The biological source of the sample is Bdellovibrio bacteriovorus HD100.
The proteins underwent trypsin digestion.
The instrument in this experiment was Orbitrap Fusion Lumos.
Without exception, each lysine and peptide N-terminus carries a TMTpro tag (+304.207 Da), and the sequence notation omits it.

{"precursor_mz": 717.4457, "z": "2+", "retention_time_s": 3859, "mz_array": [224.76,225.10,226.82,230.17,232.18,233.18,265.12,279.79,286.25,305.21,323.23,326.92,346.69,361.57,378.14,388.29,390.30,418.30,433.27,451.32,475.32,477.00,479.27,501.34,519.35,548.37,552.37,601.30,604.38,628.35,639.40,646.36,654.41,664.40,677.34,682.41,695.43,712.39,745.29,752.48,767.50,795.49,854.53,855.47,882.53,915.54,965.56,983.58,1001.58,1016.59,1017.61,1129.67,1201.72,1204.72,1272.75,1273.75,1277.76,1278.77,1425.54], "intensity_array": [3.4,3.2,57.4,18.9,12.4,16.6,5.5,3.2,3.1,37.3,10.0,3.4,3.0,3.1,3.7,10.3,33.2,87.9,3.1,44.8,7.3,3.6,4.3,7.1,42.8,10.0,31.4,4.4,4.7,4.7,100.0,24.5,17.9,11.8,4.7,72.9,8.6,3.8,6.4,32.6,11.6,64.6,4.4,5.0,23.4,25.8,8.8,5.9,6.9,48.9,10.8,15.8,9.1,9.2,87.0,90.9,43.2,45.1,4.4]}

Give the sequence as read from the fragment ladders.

The neutral mass calculated from the precursor m/z 717.4457 and charge 2+ is 1432.877 Da.

Reading the y ions from the C-terminus, with water plus a proton (19.018) as the start:
y1 451.32: +432.30 = K(+304.21)
y2 552.37: +101.05 = T
y3 639.40: +87.03 = S
y4 752.48: +113.08 = L/I
y5 915.54: +163.06 = Y
y6 1016.59: +101.05 = T
From the last y ion to the intact peptide (MH+): 417.29 = L/I with the terminal +304.21

b ions in order from the N-terminus, measured from a proton (1.007):
b1 418.30: +417.29 = L/I with the terminal +304.21
b2 519.35: +101.05 = T
b3 682.41: +163.06 = Y
b4 795.49: +113.08 = L/I
b5 882.53: +87.04 = S
b6 983.58: +101.05 = T
MH+ minus water minus the last b ion: 432.29 = K(+304.21)

LTYISTK is the matched peptide, and its calculated mass is 1432.879 Da. These steps cannot tell L from I.

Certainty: near certain, 99%
Peak identities: int. TY = 265.12, intact tag = 305.21, a1 = 390.30, b1 = 418.30, y1 = 451.32, b2-H2O = 501.34, b2 = 519.35, y2 = 552.37, y3 = 639.40, a3 = 654.41, b3-H2O = 664.40, b3 = 682.41, y4 = 752.48, a4 = 767.50, b4 = 795.49, a5 = 854.53, b5 = 882.53, y5 = 915.54, b6-H2O = 965.56, b6 = 983.58, y6 = 1016.59